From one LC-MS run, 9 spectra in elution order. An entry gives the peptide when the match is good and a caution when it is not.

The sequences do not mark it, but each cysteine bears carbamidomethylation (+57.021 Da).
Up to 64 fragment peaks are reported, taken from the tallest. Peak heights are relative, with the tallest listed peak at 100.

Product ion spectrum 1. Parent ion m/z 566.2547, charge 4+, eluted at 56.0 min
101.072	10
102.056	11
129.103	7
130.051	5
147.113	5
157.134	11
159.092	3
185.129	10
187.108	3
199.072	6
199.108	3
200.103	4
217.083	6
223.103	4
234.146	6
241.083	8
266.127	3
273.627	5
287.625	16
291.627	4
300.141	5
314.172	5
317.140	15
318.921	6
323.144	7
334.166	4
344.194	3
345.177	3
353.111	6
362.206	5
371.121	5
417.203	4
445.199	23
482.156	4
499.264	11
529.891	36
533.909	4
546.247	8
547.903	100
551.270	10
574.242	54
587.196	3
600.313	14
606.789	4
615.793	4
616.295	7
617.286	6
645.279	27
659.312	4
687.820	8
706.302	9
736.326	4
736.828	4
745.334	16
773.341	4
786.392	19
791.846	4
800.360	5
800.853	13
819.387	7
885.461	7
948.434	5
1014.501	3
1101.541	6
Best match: RCQEAQN[+0.9840]GSESEVWTHQSK [confident]
Molecular formula: C91H140N30O36S | Explained intensity: 59%
Labelled peaks: 147.113 (y1) | 234.146 (y2) | 362.206 (y3) | 499.264 (y4) | 600.313 (y5) | 786.392 (y6) | 885.461 (y7) | 1014.501 (y8) | 1101.541 (y9) | 551.270 (y9^2+) | 615.793 (y10^2+) | 659.312 (y11^2+) | 687.820 (y12^2+) | 745.334 (y13^2+) | 317.140 (b2) | 445.199 (b3) | 223.103 (b3^2+) | 574.242 (b4) | 287.625 (b4^2+) | 645.279 (b5) | 323.144 (b5^2+) | 773.341 (b6) | 129.103 (y1-H2O) | 344.194 (y3-H2O) | 345.177 (y3-NH3) | 606.789 (y10-H2O^2+) | 736.326 (y13-H2O^2+) | 736.828 (y13-NH3^2+) | 800.360 (y14-H2O^2+) | 800.853 (y14-NH3^2+) | 417.203 (a3) | 546.247 (a4) | 617.286 (a5) | 199.072 (internal-SE-H2O) | 200.103 (internal-AQ) | 217.083 (internal-SE) | 266.127 (internal-HQ) | 101.072 (immonium Q) | 102.056 (immonium E) | 159.092 (immonium W)

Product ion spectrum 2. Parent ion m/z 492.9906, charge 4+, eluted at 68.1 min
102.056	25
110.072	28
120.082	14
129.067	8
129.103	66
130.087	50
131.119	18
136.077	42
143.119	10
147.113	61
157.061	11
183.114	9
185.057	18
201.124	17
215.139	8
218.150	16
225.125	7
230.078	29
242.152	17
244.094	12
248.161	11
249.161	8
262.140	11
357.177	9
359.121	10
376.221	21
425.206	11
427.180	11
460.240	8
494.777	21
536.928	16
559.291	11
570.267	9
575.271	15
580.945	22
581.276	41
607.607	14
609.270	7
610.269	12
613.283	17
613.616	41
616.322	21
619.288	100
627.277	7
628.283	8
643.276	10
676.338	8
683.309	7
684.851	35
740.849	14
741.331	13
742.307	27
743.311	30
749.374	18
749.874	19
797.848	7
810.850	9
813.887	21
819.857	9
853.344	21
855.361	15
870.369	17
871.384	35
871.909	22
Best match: LN[+0.9840]NEEHNELREVDGTAK [leaning]; else LNN[+0.9840]EEHNELREVDGTAK [doubtful]
Labelled peaks for the first candidate: 147.113 (y1) | 218.150 (y2) | 376.221 (y4) | 494.777 (y9^2+) | 559.291 (y10^2+) | 616.322 (y11^2+) | 684.851 (y12^2+) | 749.374 (y13^2+) | 813.887 (y14^2+) | 580.945 (y15^3+) | 619.288 (y16^3+) | 129.103 (y1-H2O) | 130.087 (y1-NH3) | 676.338 (y12-NH3^2+) | 740.849 (y13-NH3^2+) | 201.124 (a2) | 357.177 (internal-NEL) | 359.121 (internal-N[+0.9840]NE) | 102.056 (immonium E) | 110.072 (immonium H) | 581.276 (y15^3+ 13C) | 749.874 (y13^2+ 13C)

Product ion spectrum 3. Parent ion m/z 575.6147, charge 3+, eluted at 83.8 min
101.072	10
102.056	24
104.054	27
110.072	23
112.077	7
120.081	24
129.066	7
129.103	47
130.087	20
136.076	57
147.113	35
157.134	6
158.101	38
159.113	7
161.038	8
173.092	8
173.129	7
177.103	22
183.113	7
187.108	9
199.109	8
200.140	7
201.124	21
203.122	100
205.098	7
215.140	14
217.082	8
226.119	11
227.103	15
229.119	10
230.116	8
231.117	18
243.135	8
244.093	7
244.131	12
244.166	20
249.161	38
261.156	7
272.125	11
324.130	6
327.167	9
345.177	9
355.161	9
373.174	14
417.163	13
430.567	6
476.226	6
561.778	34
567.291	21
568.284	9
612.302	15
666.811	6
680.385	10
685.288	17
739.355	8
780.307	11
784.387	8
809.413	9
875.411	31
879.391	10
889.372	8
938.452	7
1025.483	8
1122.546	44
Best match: MVN[+0.9840]GVTPSEELGEHPK [confident]
Molecular formula: C73H117N19O27S | Explained intensity: 48%
Labelled peaks: 147.113 (y1) | 244.166 (y2) | 567.291 (y5) | 680.385 (y6) | 809.413 (y7) | 938.452 (y8) | 1025.483 (y9) | 1122.546 (y10) | 561.778 (y10^2+) | 612.302 (y11^2+) | 231.117 (b2) | 129.103 (y1-H2O) | 130.087 (y1-NH3) | 739.355 (y14-NH3^2+) | 203.122 (a2) | 272.125 (internal-VN[+0.9840]G) | 324.130 (internal-GEH) | 373.174 (internal-N[+0.9840]GVT) | 102.056 (immonium E) | 104.054 (immonium M) | 110.072 (immonium H)

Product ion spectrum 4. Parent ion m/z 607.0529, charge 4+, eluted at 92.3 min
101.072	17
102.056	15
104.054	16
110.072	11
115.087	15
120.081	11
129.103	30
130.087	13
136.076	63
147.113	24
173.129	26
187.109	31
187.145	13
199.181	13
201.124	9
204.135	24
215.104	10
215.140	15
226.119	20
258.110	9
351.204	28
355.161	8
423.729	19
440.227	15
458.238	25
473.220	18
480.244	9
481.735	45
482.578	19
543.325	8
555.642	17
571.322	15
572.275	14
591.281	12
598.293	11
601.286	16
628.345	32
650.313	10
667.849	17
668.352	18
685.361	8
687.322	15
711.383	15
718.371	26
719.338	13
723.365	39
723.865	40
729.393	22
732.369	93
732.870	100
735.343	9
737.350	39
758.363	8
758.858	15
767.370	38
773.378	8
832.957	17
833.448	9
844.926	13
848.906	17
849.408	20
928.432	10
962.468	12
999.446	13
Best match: RDVSLGTYGSRAAEPQEQEFGK [confident]
Molecular formula: C103H161N31O37 | Explained intensity: 77%
Labelled peaks: 147.113 (y1) | 204.135 (y2) | 351.204 (y3) | 480.244 (y4) | 737.350 (y6) | 962.468 (y8) | 481.735 (y8^2+) | 767.370 (y14^2+) | 848.906 (y15^2+) | 458.238 (b4) | 571.322 (b5) | 628.345 (b6) | 729.393 (b7) | 667.849 (b13^2+) | 732.369 (b14^2+) | 844.926 (b16^2+) | 129.103 (y1-H2O) | 130.087 (y1-NH3) | 187.109 (y2-NH3) | 591.281 (y5-NH3) | 719.338 (y6-H2O) | 473.220 (y8-NH3^2+) | 758.363 (y14-H2O^2+) | 758.858 (y14-NH3^2+) | 440.227 (b4-H2O) | 711.383 (b7-H2O) | 723.365 (b14-H2O^2+) | 543.325 (a5) | 173.129 (internal-SL-CO) | 201.124 (internal-SL) | 215.104 (internal-DV) | 226.119 (internal-PQ) | 258.110 (internal-QE) | 355.161 (internal-EPQ) | 101.072 (immonium Q) | 102.056 (immonium E) | 120.081 (immonium F) | 136.076 (immonium Y) | 668.352 (b13^2+ 13C) | 723.865 (b14-H2O^2+ 13C) | 732.870 (b14^2+ 13C) | 849.408 (y15^2+ 13C)

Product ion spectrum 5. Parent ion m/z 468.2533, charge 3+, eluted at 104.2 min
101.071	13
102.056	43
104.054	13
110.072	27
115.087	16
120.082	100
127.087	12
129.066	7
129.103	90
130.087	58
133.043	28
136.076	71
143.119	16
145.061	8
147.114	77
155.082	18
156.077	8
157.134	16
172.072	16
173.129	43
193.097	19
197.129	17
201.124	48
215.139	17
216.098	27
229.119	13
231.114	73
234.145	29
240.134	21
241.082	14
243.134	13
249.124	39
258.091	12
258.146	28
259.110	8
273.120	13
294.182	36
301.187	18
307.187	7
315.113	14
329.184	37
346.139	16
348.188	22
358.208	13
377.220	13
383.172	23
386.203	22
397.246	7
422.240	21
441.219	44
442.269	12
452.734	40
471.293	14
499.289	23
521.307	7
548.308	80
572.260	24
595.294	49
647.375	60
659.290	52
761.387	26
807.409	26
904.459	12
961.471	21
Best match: ISGAIGPCVSLNSK [confident]
Molecular formula: C59H103N17O20S | Explained intensity: 46%
Labelled peaks: 147.114 (y1) | 234.145 (y2) | 348.188 (y3) | 548.308 (y5) | 647.375 (y6) | 807.409 (y7) | 904.459 (y8) | 452.734 (y8^2+) | 961.471 (y9) | 201.124 (b2) | 258.146 (b3) | 329.184 (b4) | 442.269 (b5) | 499.289 (b6) | 129.103 (y1-H2O) | 130.087 (y1-NH3) | 240.134 (b3-H2O) | 173.129 (a2) | 301.187 (a4) | 471.293 (a6) | 216.098 (internal-SGA) | 315.113 (internal-GPC) | 133.043 (immonium C(cam))

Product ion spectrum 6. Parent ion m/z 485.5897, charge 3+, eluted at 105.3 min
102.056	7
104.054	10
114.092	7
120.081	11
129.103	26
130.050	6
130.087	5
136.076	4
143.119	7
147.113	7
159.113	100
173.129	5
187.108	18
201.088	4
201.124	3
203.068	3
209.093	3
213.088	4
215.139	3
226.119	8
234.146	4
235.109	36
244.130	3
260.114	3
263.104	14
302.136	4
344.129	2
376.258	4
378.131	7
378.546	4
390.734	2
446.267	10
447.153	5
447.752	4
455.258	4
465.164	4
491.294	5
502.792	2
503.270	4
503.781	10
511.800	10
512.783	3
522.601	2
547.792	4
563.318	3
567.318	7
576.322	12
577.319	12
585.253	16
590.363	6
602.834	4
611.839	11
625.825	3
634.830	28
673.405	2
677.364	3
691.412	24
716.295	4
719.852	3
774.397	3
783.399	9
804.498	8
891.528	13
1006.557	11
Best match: SVDFDSLTVRTSK [confident]
Molecular formula: C62H103N17O23 | Explained intensity: 67%
Labelled peaks: 147.113 (y1) | 234.146 (y2) | 491.294 (y4) | 590.363 (y5) | 691.412 (y6) | 804.498 (y7) | 891.528 (y8) | 446.267 (y8^2+) | 1006.557 (y9) | 503.781 (y9^2+) | 577.319 (y10^2+) | 634.830 (y11^2+) | 187.108 (b2) | 302.136 (b3) | 129.103 (y1-H2O) | 130.087 (y1-NH3) | 673.405 (y6-H2O) | 625.825 (y11-H2O^2+) | 159.113 (a2) | 173.129 (internal-SL-CO) | 201.124 (internal-SL) | 203.068 (internal-DS) | 215.139 (internal-LT) | 235.109 (internal-DF-CO) | 263.104 (internal-DF) | 378.131 (internal-DFD) | 465.164 (internal-DFDS) | 120.081 (immonium F)

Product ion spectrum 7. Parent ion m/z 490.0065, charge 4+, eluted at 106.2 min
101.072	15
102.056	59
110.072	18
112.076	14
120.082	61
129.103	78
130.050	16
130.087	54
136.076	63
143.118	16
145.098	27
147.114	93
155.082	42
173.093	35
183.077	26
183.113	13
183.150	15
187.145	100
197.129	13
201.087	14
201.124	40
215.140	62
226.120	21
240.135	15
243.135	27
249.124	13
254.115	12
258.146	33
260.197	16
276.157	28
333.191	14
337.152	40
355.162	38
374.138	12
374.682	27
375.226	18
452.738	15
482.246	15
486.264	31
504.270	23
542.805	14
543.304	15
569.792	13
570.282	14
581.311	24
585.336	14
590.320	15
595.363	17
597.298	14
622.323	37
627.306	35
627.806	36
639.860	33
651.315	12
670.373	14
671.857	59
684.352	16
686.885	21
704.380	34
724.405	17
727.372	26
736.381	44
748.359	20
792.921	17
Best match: EAATLEVERPLPM[+15.9949]EVEK [confident]
Molecular formula: C84H141N21O30S | Explained intensity: 46%
Labelled peaks: 147.114 (y1) | 276.157 (y2) | 375.226 (y3) | 504.270 (y4) | 748.359 (y6) | 374.682 (y6^2+) | 622.323 (y10^2+) | 671.857 (y11^2+) | 736.381 (y12^2+) | 792.921 (y13^2+) | 201.087 (b2) | 727.372 (b13^2+) | 129.103 (y1-H2O) | 130.087 (y1-NH3) | 258.146 (y2-H2O) | 590.320 (y10-CH4SO^2+) | 639.860 (y11-CH4SO^2+) | 704.380 (y12-CH4SO^2+) | 183.077 (b2-H2O) | 254.115 (b3-H2O) | 355.162 (b4-H2O) | 102.056 (a1) | 173.093 (a2) | 374.138 (internal-PM[+15.9949]E)

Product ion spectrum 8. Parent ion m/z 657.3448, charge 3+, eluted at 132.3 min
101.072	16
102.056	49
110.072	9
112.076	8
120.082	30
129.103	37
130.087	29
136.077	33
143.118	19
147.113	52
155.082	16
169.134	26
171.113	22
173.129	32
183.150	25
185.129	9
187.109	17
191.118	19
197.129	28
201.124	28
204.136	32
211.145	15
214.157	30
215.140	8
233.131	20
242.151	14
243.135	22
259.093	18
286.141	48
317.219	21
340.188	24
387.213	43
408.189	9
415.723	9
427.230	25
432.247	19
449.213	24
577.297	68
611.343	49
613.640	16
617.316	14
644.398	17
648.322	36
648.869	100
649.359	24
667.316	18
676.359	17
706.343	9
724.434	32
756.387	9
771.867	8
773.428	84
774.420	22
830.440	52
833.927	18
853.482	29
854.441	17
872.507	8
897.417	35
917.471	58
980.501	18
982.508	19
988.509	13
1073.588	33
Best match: PLESLALEEASGPVSQSQK [confident]
Molecular formula: C84H140N22O32 | Explained intensity: 36%
Labelled peaks: 147.113 (y1) | 577.297 (y5) | 676.359 (y6) | 387.213 (y7^2+) | 830.440 (y8) | 415.723 (y8^2+) | 917.471 (y9) | 988.509 (y10) | 211.145 (b2) | 340.188 (b3) | 611.343 (b6) | 724.434 (b7) | 982.508 (b9) | 129.103 (y1-H2O) | 130.087 (y1-NH3) | 756.387 (y7-NH3) | 183.150 (a2) | 101.072 (immonium Q) | 102.056 (immonium E)

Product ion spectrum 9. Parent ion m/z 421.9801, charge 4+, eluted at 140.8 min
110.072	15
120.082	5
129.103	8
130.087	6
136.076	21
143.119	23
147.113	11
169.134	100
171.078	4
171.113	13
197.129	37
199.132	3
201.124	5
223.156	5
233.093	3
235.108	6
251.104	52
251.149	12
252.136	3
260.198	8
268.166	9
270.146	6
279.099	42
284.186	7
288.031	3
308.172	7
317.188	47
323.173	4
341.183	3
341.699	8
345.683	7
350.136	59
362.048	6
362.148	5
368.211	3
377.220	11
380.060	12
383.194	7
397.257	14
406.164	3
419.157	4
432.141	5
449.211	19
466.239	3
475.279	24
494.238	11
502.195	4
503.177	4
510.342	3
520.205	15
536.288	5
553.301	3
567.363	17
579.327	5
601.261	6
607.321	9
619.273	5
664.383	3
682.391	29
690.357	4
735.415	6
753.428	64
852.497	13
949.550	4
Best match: DYAVSTVPVADGLHLK [confident]
Molecular formula: C76H121N19O24 | Explained intensity: 82%
Labelled peaks: 147.113 (y1) | 260.198 (y2) | 397.257 (y3) | 199.132 (y3^2+) | 510.342 (y4) | 567.363 (y5) | 284.186 (y5^2+) | 682.391 (y6) | 341.699 (y6^2+) | 753.428 (y7) | 377.220 (y7^2+) | 852.497 (y8) | 949.550 (y9) | 475.279 (y9^2+) | 317.188 (y9^3+) | 279.099 (b2) | 350.136 (b3) | 129.103 (y1-H2O) | 130.087 (y1-NH3) | 664.383 (y6-H2O) | 735.415 (y7-H2O) | 368.211 (y7-H2O^2+) | 619.273 (b6-H2O) | 251.104 (a2) | 143.119 (internal-AV-CO) | 169.134 (internal-VP-CO) | 171.113 (internal-AV) | 197.129 (internal-VP) | 201.124 (internal-TV) | 223.156 (internal-LH-CO) | 235.108 (internal-YA) | 251.149 (internal-LH) | 268.166 (internal-PVA) | 308.172 (internal-GLH) | 383.194 (internal-PVAD) | 553.301 (internal-PVADGL) | 110.072 (immonium H) | 136.076 (immonium Y)

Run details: The specimen is from Homo sapiens. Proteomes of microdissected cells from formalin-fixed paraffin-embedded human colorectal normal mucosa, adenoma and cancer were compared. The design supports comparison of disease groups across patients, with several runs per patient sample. The proteins had been digested by trypsin. Dissociation method: HCD.